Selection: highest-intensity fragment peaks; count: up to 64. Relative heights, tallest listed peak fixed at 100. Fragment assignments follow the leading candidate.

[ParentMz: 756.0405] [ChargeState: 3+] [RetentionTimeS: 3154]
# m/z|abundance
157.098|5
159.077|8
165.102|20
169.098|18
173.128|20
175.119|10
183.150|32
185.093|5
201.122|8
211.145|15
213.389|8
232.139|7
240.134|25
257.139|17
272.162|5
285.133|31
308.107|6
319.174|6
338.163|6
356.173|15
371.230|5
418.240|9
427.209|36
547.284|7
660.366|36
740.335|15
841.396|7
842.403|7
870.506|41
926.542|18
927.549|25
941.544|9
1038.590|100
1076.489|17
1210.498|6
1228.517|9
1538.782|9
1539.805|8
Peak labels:
y1 +R 175.119
y2 +G 232.139
y3 +S 319.174
y4 +V 418.240
y5 +E 547.284
y6 +I 660.366
y8 +PI 870.506
y9 +A 941.544
y10 +P 1038.590
b2 +HF 285.133
b3 +A 356.173
b4 +A 427.209
b7 +PSE 740.335
b8 +T 841.396
b13 1228.517
b3-H2O 338.163
b13-H2O 1210.498
a2 257.139
int PS-CO 157.098
int TG 159.077
int AP 169.098
int PI-CO 183.150
int PS 185.093
int PI 211.145
int AAP 240.134
b8 M+1 842.403
Leading candidate: HFAAPSETGGDGTPAPIIEVSGR, probability 0.99
Mods: none
Calculated monoisotopic mass: 2265.1026 Da
Precursor error: -1.3 ppm
Matched intensity: 76%
Cleavages seen: 14 of 22
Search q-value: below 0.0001
Precursor neutral mass: 2265.100 Da
Residues the ladder does not order: H1-F2, P5-E7, G9-T13, P16-I17

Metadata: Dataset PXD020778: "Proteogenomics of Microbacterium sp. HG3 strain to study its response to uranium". The sample material stems from Microbacterium sp. Sample details: strain: HG3. Proteolysis was carried out with trypsin. Data were collected on Q Exactive HF.